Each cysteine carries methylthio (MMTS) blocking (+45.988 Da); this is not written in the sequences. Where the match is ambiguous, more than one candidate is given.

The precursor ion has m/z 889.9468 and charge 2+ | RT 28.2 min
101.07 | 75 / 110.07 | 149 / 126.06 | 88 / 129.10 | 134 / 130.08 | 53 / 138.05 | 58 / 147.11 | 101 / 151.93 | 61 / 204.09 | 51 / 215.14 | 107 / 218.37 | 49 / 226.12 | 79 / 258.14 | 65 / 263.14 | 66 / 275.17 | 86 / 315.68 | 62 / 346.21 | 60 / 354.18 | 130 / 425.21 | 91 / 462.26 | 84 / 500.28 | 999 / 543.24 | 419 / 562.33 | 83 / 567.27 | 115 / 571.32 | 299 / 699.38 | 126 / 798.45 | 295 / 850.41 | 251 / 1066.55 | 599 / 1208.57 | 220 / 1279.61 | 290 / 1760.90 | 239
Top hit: ELDQNIHMVQAPGAQK (very high)
PTMs: none | Monoisotopic mass: 1777.8781 Da | Precursor error: +0.5 ppm | Bonds covered: 9 of 15
Assignments:
101.07 | 75 [immonium Q] / 110.07 | 149 [immonium H] / 126.06 | 88 [n/a] / 129.10 | 134 [y1-H2O] / 130.08 | 53 [n/a] / 138.05 | 58 [n/a] / 147.11 | 101 [y1] / 151.93 | 61 [n/a] / 204.09 | 51 [n/a] / 215.14 | 107 [a2] / 218.37 | 49 [n/a] / 226.12 | 79 [internal-APG] / 258.14 | 65 [y2-NH3] / 263.14 | 66 [n/a] / 275.17 | 86 [y2] / 315.68 | 62 [n/a] / 346.21 | 60 [y3] / 354.18 | 130 [internal-QAPG] / 425.21 | 91 [n/a] / 462.26 | 84 [n/a] / 500.28 | 999 [y5] / 543.24 | 419 [n/a] / 562.33 | 83 [n/a] / 567.27 | 115 [n/a] / 571.32 | 299 [y6] / 699.38 | 126 [y7] / 798.45 | 295 [y8] / 850.41 | 251 [b7] / 1066.55 | 599 [y10] / 1208.57 | 220 [b10] / 1279.61 | 290 [b11] / 1760.90 | 239 [n/a]

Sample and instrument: Species sampled: Arabidopsis thaliana. Experimental condition: extract: anti-GFP immunoprecipitation. Peptides were produced with trypsin as the protease. Instrument: Orbitrap Exploris 480.